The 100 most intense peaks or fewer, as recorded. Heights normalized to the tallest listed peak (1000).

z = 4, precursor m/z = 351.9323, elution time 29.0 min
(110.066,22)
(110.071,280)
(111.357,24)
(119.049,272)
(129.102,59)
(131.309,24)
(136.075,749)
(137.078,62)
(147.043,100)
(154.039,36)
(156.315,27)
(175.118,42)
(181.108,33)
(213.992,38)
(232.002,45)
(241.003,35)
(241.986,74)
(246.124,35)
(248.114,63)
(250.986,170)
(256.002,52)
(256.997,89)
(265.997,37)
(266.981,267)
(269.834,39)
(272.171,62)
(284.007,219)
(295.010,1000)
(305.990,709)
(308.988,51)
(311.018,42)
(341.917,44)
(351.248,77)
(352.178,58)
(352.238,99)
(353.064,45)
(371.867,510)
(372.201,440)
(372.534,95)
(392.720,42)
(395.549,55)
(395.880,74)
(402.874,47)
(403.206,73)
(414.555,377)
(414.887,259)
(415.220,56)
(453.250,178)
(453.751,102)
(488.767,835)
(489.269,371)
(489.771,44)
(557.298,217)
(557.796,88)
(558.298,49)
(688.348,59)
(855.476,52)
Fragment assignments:
488.77 y8^2+
136.08 Imm-Y
371.87 y9^3+
372.20 y9^3+ 13C
414.56 y11^3+
489.27 y8^2+ 13C
110.07 Imm-H
414.89 y11^3+ 13C
557.30 y9^2+
453.25 y7^2+
453.75 y7^2+ 13C
372.53 y9^3+ 13C2
557.80 y9^2+ 13C
395.88 y10^3+ 13C
137.08 Imm-Y 13C
272.17 y2
688.35 y5-17
415.22 y11^3+ 13C2
395.55 y10^3+
558.30 y9^2+ 13C2
489.77 y8^2+ 13C2
175.12 y1
Putative IDs:
#1 YGAHASLRYNPR, probability 0.99
Monoisotopic mass: 1403.7058 Da
Backbone bonds with an ion: 7 of 11
Neutral mass: 1403.700 Da

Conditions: Sample: Homo sapiens. Proteolytic enzyme: trypsin. Dissociation method: HCD.